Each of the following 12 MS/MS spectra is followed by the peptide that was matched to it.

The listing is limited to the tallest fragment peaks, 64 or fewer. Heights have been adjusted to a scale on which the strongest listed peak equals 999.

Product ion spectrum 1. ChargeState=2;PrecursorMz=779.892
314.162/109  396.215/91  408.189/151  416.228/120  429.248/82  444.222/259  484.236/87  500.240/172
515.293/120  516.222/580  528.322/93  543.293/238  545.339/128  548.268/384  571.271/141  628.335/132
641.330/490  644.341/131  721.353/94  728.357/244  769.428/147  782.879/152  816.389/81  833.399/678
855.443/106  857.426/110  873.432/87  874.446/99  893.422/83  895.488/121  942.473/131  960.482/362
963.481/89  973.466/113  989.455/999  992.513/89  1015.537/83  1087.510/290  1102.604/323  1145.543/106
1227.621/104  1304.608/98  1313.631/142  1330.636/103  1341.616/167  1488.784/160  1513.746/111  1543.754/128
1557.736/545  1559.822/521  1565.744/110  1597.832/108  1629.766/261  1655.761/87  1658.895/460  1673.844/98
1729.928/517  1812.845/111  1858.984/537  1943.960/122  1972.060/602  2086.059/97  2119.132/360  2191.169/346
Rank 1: SIGWVTTQSPESGIP
Posterior probability: 90%
Monoisotopic mass: 1557.7675 Da
Intensity explained: 13%
Bonds covered: 6 of 14
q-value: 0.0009
Fragment annotation:
m/z 416.228: a4
m/z 444.222: b4
m/z 484.236: y5-18
m/z 543.293: b5
m/z 644.341: b6
m/z 855.443: b8-18
m/z 873.432: b8
m/z 942.473: b9-18
m/z 960.482: b9
m/z 1330.636: b13
m/z 1341.616: y13-17

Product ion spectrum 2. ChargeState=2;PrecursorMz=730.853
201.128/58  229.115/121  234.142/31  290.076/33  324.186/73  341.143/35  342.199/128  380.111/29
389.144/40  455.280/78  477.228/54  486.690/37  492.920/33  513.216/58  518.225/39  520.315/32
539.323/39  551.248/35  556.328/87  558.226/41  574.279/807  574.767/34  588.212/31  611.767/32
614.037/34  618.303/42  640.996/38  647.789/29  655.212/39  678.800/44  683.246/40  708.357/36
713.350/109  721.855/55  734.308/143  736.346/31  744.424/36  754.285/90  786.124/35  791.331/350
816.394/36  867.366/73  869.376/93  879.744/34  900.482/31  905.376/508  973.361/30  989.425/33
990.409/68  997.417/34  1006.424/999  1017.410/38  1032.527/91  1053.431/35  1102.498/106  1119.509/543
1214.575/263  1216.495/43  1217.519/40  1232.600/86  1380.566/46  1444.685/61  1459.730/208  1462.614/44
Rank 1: EVILTNGC(+57.02)PGGESK
Posterior probability: 99%
Monoisotopic mass: 1459.6977 Da
Intensity explained: 67%
Bonds covered: 9 of 13
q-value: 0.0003
Fragment annotation:
m/z 229.115: b2
m/z 234.142: y2
m/z 324.186: b3-18
m/z 341.143: internal PGGE
m/z 342.199: b3
m/z 455.280: b4
m/z 477.228: y5
m/z 551.248: y11-18(2+)
m/z 556.328: b5
m/z 574.279: y6
m/z 721.855: prec-18(2+)
m/z 734.308: y7
m/z 791.331: y8
m/z 905.376: y9
m/z 1006.424: y10
m/z 1102.498: y11-17
m/z 1119.509: y11
m/z 1214.575: y12-18
m/z 1232.600: y12

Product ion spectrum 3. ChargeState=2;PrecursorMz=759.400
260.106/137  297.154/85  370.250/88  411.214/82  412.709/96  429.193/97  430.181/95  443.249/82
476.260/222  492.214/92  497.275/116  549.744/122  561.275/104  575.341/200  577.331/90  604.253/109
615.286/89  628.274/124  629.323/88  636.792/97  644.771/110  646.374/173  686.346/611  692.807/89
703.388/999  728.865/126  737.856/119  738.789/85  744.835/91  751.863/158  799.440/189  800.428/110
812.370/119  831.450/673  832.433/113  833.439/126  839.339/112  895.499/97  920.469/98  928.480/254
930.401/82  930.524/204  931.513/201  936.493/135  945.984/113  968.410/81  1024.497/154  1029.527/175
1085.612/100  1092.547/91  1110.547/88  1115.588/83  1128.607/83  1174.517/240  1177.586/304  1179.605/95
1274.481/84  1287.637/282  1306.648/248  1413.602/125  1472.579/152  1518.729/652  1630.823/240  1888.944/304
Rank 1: LVQSC(+57.02)VQGAVGMLR
Posterior probability: 99%
Monoisotopic mass: 1516.7854 Da
Intensity explained: 28%
Bonds covered: 7 of 13
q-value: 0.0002
Fragment annotation:
m/z 476.260: y4
m/z 575.341: y5
m/z 646.374: y6
m/z 703.388: y7
m/z 831.450: y8
m/z 930.524: y9
m/z 1177.586: y11
m/z 1287.637: y12-18

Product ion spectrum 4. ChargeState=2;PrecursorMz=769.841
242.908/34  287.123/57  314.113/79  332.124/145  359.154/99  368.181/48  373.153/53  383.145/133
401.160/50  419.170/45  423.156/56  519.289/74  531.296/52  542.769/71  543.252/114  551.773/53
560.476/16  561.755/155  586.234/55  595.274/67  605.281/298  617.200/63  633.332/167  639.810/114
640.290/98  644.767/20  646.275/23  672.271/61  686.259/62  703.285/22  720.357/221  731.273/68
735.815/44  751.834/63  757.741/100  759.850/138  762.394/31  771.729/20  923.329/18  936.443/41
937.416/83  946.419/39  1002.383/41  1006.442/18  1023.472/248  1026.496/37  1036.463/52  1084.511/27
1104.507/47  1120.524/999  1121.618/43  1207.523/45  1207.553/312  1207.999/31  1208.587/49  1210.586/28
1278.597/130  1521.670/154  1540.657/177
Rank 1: EMASPSSESNESKR
Posterior probability: 99%
Monoisotopic mass: 1537.6678 Da
Intensity explained: 50%
Bonds covered: 8 of 13
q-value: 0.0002
Fragment annotation:
m/z 314.113: b3-18
m/z 332.124: b3
m/z 359.154: internal SPSS
m/z 519.289: y4
m/z 595.274: y11-18(2+)
m/z 633.332: y5
m/z 639.810: y12(2+)
m/z 672.271: b7-18
m/z 720.357: y6
m/z 936.443: y8
m/z 1002.383: b10-18
m/z 1006.442: y9-17
m/z 1023.472: y9
m/z 1120.524: y10
m/z 1207.553: y11
m/z 1278.597: y12

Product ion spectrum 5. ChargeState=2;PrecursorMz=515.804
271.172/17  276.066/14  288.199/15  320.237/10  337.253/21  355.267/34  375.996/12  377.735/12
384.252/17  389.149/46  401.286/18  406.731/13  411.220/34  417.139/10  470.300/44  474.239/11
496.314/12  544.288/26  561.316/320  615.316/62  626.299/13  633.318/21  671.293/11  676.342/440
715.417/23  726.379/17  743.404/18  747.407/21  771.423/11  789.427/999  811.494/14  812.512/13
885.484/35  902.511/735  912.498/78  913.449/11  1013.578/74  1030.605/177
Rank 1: KLIDC(+57.02)ILR
Posterior probability: 99%
Monoisotopic mass: 1029.6005 Da
Intensity explained: 86%
Bonds covered: 6 of 7
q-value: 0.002
Fragment annotation:
m/z 271.172: y2-17
m/z 276.066: internal DC(+57.02)
m/z 288.199: y2
m/z 355.267: b3
m/z 389.149: internal IDC(+57.02)
m/z 401.286: y3
m/z 470.300: b4
m/z 544.288: y4-17
m/z 561.316: y4
m/z 676.342: y5
m/z 715.417: a6
m/z 726.379: b6-17
m/z 743.404: b6
m/z 771.423: y6-18
m/z 789.427: y6
m/z 885.484: y7-17
m/z 902.511: y7
m/z 1030.605: prec

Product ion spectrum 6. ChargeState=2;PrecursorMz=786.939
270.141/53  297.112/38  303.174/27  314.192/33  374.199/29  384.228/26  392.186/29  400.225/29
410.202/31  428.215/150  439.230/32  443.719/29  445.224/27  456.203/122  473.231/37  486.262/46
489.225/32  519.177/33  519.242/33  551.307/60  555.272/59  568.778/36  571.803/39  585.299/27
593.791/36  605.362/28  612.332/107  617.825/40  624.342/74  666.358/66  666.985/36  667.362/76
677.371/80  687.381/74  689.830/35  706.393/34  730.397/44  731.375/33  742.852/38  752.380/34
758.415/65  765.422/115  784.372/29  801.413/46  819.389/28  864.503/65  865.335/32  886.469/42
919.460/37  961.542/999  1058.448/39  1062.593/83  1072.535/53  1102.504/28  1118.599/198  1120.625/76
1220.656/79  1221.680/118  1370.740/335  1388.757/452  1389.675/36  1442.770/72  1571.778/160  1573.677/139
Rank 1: LAPATGTPVVGGLTYR
Posterior probability: 99%
Monoisotopic mass: 1571.8671 Da
Intensity explained: 51%
Bonds covered: 9 of 15
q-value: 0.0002
Fragment annotation:
m/z 428.215: internal PATGT
m/z 439.230: y3
m/z 551.307: y11-18(2+)
m/z 612.332: b7
m/z 666.358: y6
m/z 730.397: y15(2+)
m/z 765.422: y7
m/z 864.503: y8
m/z 961.542: y9
m/z 1062.593: y10
m/z 1220.656: y12
m/z 1370.740: y14-18
m/z 1388.757: y14
m/z 1442.770: y15-17

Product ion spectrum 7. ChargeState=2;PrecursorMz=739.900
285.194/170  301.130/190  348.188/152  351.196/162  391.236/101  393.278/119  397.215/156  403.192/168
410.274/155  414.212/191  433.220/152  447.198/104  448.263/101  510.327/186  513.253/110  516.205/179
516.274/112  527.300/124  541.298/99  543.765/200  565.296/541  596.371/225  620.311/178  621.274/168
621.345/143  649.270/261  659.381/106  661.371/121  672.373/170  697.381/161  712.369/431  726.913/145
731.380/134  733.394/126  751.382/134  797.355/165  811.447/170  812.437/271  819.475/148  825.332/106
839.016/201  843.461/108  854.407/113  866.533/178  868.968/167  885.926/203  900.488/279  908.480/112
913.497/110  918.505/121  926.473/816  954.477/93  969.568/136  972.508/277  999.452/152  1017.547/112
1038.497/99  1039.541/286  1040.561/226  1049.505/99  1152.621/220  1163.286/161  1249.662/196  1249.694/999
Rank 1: SAAPLLDVFSSMLK
Posterior probability: 99%
Monoisotopic mass: 1477.7851 Da
Intensity explained: 31%
Bonds covered: 8 of 13
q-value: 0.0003
Fragment annotation:
m/z 391.236: y3
m/z 397.215: y7-18(2+)
m/z 565.296: y5
m/z 712.369: y6
m/z 731.380: prec-17(2+)
m/z 811.447: y7
m/z 926.473: y8
m/z 1039.541: y9
m/z 1152.621: y10
m/z 1249.694: y11

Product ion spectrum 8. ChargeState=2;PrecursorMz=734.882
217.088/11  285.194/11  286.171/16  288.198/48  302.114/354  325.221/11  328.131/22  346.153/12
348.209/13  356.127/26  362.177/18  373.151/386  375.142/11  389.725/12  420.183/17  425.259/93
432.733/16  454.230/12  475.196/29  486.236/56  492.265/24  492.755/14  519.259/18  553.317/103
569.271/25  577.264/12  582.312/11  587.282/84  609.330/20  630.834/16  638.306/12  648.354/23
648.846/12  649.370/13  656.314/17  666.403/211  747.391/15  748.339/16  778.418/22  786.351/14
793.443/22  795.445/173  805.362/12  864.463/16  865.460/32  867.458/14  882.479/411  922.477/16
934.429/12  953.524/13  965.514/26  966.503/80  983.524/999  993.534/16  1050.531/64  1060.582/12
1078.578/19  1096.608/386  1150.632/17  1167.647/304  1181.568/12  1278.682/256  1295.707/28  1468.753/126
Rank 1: (+42.01)-MQAITSELQHLR
Posterior probability: 99%
Monoisotopic mass: 1467.7504 Da
Intensity explained: 89%
Bonds covered: 10 of 11
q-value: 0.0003
Fragment annotation:
m/z 288.198: y2
m/z 302.114: b2
m/z 356.127: b3-17
m/z 373.151: b3
m/z 425.259: y3
m/z 432.733: y7-18(2+)
m/z 486.236: b4
m/z 492.265: y8(2+)
m/z 553.317: y4
m/z 569.271: b5-18
m/z 587.282: b5
m/z 648.354: y11(2+)
m/z 649.370: y5-17
m/z 656.314: b6-18
m/z 666.403: y5
m/z 778.418: y6-17
m/z 795.445: y6
m/z 864.463: y7-18
m/z 865.460: y7-17
m/z 882.479: y7
m/z 965.514: y8-18
m/z 966.503: y8-17
m/z 983.524: y8
m/z 1096.608: y9
m/z 1150.632: y10-17
m/z 1167.647: y10
m/z 1181.568: b10
m/z 1278.682: y11-17
m/z 1295.707: y11
m/z 1468.753: prec

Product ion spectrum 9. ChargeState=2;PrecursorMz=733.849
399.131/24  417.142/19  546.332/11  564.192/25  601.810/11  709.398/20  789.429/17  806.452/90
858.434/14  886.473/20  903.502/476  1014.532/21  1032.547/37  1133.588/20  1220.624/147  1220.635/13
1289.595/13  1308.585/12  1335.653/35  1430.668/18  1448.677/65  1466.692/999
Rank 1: M(+15.99)ADTETDQGLNKK
Posterior probability: 90%
Monoisotopic mass: 1465.6719 Da
Intensity explained: 29%
Bonds covered: 3 of 12
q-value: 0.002
Fragment annotation:
m/z 417.142: b4-18
m/z 564.192: b5
m/z 886.473: y8-17
m/z 903.502: y8
m/z 1014.532: y9-18
m/z 1032.547: y9
m/z 1133.588: y10

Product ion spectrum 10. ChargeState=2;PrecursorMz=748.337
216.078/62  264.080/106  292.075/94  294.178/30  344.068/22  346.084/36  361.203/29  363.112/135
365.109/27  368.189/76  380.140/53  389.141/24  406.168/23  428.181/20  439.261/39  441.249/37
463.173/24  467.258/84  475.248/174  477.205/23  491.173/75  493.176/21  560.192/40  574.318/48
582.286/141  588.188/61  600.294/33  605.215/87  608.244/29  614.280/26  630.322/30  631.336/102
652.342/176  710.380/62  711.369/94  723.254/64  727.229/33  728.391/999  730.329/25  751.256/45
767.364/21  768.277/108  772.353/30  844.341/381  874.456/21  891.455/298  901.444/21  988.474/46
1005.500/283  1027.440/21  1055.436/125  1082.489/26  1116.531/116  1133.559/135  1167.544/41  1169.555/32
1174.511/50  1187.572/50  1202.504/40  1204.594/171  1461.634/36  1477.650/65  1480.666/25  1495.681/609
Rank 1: C(+57.02)MAQNYPGVNVDK
Posterior probability: 99%
Monoisotopic mass: 1494.6595 Da
Intensity explained: 60%
Bonds covered: 9 of 12
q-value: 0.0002
Fragment annotation:
m/z 264.080: a2
m/z 292.075: b2
m/z 361.203: y3
m/z 363.112: b3
m/z 368.189: internal PGVN
m/z 406.168: internal QNY
m/z 467.258: internal PGVNV
m/z 475.248: y4
m/z 477.205: internal AQNY
m/z 491.173: b4
m/z 574.318: y5
m/z 582.286: internal PGVNVD
m/z 588.188: b5-17
m/z 605.215: b5
m/z 631.336: y6
m/z 710.380: y7-18
m/z 711.369: y7-17
m/z 728.391: y7
m/z 751.256: b6-17
m/z 768.277: b6
m/z 891.455: y8
m/z 988.474: y9-17
m/z 1005.500: y9
m/z 1116.531: y10-17
m/z 1133.559: y10
m/z 1187.572: y11-17
m/z 1204.594: y11

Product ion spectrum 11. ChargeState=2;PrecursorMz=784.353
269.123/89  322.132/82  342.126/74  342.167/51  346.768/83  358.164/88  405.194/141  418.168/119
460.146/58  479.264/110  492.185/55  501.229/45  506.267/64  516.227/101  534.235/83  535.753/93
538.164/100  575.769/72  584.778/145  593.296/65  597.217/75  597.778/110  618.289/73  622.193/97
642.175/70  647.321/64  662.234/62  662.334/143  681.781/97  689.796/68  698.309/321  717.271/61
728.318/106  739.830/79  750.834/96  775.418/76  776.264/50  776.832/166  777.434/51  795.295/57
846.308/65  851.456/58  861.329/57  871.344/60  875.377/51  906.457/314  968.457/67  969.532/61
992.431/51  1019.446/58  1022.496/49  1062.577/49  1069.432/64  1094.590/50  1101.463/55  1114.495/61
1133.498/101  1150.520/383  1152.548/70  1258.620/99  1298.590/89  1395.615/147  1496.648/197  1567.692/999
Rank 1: ATNMEDMLKEEEK
Posterior probability: 99%
Monoisotopic mass: 1566.6906 Da
Intensity explained: 51%
Bonds covered: 8 of 12
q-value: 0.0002
Fragment annotation:
m/z 269.123: b3-18
m/z 405.194: y3
m/z 418.168: b4
m/z 516.227: y4-18
m/z 534.235: y4
m/z 575.769: y9(2+)
m/z 662.234: b6
m/z 662.334: y5
m/z 689.796: y11-17(2+)
m/z 698.309: y11(2+)
m/z 739.830: y12-18(2+)
m/z 775.418: y6
m/z 776.264: b7-17
m/z 906.457: y7
m/z 1133.498: y9-17
m/z 1150.520: y9
m/z 1395.615: y11
m/z 1496.648: y12
m/z 1567.692: prec

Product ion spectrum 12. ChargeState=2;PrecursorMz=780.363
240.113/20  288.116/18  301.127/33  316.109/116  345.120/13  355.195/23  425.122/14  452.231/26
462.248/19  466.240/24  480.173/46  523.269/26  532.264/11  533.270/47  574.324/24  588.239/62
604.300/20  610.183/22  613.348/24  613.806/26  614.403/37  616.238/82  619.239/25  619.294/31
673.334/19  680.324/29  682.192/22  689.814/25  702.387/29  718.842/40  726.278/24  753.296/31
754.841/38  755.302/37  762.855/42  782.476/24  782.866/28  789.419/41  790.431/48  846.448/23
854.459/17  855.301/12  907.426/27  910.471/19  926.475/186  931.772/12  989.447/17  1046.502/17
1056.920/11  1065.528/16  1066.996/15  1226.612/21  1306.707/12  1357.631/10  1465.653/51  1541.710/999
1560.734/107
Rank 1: WM(+15.99)YHHSQLQGTR
Posterior probability: 95%
Monoisotopic mass: 1558.7099 Da
Intensity explained: 22%
Bonds covered: 6 of 11
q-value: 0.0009
Fragment annotation:
m/z 316.109: b2-18
m/z 466.240: internal HSQL
m/z 523.269: y9-18(2+)
m/z 532.264: y9(2+)
m/z 574.324: y5
m/z 613.806: y10(2+)
m/z 616.238: b4-18
m/z 702.387: y6
m/z 753.296: b5-18
m/z 789.419: y7
m/z 926.475: y8
m/z 1046.502: y9-17
m/z 1226.612: y10

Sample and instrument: The material is from Mus musculus. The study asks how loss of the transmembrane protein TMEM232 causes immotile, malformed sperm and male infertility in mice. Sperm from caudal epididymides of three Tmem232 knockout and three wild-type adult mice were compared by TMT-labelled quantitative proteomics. Proteolytic enzyme: trypsin. Acquisition was done on timsTOF Pro. Peaks come from MaxQuant's processed lists, in which most multiply charged fragments are given as 1+.